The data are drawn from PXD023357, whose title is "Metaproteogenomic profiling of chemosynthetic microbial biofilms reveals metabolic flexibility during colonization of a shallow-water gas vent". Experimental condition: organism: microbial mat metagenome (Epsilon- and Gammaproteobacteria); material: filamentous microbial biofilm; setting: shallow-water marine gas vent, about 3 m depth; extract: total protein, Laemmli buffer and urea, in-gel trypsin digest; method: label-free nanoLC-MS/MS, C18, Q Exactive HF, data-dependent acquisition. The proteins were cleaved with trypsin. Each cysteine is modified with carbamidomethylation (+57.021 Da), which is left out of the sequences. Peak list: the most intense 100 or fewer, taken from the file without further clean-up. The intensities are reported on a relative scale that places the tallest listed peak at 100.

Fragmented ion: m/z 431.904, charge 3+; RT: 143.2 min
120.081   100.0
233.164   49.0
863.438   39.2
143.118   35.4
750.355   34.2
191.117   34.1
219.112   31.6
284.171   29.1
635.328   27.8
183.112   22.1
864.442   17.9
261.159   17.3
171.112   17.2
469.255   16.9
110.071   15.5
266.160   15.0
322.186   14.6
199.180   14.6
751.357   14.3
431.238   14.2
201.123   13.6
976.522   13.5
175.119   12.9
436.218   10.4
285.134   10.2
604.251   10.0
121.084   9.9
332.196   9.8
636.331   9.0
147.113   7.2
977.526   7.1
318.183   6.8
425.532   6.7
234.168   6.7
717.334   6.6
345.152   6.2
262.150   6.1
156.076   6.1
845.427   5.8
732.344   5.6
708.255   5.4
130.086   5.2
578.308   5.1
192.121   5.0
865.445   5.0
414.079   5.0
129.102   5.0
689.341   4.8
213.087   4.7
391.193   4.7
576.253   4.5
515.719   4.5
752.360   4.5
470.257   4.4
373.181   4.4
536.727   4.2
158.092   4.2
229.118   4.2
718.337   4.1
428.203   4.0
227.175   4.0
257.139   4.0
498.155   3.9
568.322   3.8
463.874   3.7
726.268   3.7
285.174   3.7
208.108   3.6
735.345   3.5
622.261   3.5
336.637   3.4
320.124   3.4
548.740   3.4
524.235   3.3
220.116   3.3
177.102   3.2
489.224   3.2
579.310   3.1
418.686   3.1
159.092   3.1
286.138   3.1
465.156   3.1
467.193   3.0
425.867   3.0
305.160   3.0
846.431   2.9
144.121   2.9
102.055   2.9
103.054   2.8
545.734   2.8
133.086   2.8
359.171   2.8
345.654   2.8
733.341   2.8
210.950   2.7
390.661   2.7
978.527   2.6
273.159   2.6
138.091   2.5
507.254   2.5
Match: VAFLLDGFFHK, probability 99%
PTMs: none; Molecular formula: C65H92N14O14; Calculated monoisotopic mass: 1292.6917 Da; Cleavages seen: 8 of 10; Observed mass: 1292.690 Da
Assigned peaks:
y1	147.113
y2	284.171
y4	578.308
y5	635.328
y6	750.355
y7	863.438
y8	976.522
b2	171.112
b3	318.183
y1-H2O	129.102
y1-NH3	130.086
y2-H2O	266.160
y6-H2O	732.344
y7-H2O	845.427
a2	143.118
int AF-CO	191.117
int LL-CO	199.180
int LD-CO	201.123
int AF	219.112
int LL	227.175
int LD	229.118
int FL-CO	233.164
int FH-CO	257.139
int FL	261.159
int FH	285.134
int LDG	286.138
int DGF	320.124
int AFL	332.196
int DGFF	467.193
int GFFH	489.224
H immonium	110.071
F immonium	120.081
F immonium isotope	121.084
a2 isotope	144.121
int AF-CO isotope	192.121
int AF isotope	220.116
int FL-CO isotope	234.168
y2 isotope	285.174
y4 isotope	579.310
y5 isotope	636.331
y6-H2O isotope	733.341
y6 isotope	751.357
y6 2nd isotope	752.360
y7-H2O isotope	846.431
y7 isotope	864.442
y7 2nd isotope	865.445
y8 isotope	977.526
y8 2nd isotope	978.527